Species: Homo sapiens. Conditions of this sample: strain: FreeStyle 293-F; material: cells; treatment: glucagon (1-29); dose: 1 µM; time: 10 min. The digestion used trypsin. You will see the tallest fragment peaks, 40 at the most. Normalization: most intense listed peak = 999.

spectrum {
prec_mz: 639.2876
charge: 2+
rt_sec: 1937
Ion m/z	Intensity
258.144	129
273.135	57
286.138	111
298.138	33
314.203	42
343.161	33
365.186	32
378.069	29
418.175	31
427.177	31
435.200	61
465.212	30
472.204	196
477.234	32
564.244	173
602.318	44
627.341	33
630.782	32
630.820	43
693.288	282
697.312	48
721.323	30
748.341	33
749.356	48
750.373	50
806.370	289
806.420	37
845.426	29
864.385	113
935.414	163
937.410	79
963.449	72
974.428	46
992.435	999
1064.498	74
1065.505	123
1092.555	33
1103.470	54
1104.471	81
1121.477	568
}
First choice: (cam)-VEGELEEMER
Confidence: very likely
Mods: carbamidomethylation on the N-terminus | Monoisotopic mass: 1276.5605 Da | Precursor error: +0.1 ppm | Organism: Homo sapiens | Residues the ladder does not order: M8-R10
Ion assignments: 258.144: a2 | 286.138: b2 | 343.161: b3 | 418.175: y3-NH3 | 435.200: y3 | 472.204: b4 | 564.244: y4 | 693.288: y5 | 806.370: y6 | 935.414: y7 | 992.435: y8 | 1121.477: y9